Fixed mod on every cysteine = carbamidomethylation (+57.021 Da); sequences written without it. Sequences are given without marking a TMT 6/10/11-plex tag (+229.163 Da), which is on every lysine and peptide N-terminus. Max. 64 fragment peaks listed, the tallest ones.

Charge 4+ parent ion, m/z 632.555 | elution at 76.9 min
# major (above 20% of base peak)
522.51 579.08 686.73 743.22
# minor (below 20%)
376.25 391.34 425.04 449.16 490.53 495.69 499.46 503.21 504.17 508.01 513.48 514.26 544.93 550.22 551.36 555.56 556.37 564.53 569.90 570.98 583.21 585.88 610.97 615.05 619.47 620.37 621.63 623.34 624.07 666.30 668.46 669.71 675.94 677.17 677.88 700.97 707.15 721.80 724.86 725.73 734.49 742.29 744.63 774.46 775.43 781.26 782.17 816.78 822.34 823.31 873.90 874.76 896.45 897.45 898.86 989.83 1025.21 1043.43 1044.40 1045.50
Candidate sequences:
1) GSEYDDFLDEFMEAVSSK, probability 99%
Mods: only the fixed ones
Chemical formula: C106[13C]8H169N21[15N]2O39S
Calculated mass: 2526.1878 Da
Intensity explained: 65%
Cleavages seen: 9 of 17
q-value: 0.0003
Source protein: NADP-dependent malic enzyme (ME1, P48163)
Protein positions: 218-235
Organism: Homo sapiens
Neutral mass: 2526.191 Da
Order not fixed by the main ion series: G1-E3, D9-E10, F11-V15
Peak assignments: 686.73 y10^2 | 743.22 y11^2 | 579.08 b8^2 | 522.51 b7^2 | 896.45 b6 | 564.53 y8^2 | 1043.43 b7 | 897.45 b6 M+1 | 550.22 y3 | 1044.40 b7 M+1 | 666.30 b4 | 503.21 b3 | 781.26 b5 | 376.25 y1 | 551.36 y3 M+1 | 504.17 b3 M+1 | 782.17 b5 M+1

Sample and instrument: Organism: Homo sapiens. The sample: material: cell line lysate. Proteolysis was carried out with trypsin. Acquired on Orbitrap Fusion with CID. Fragment tolerance: 0.5 m/z.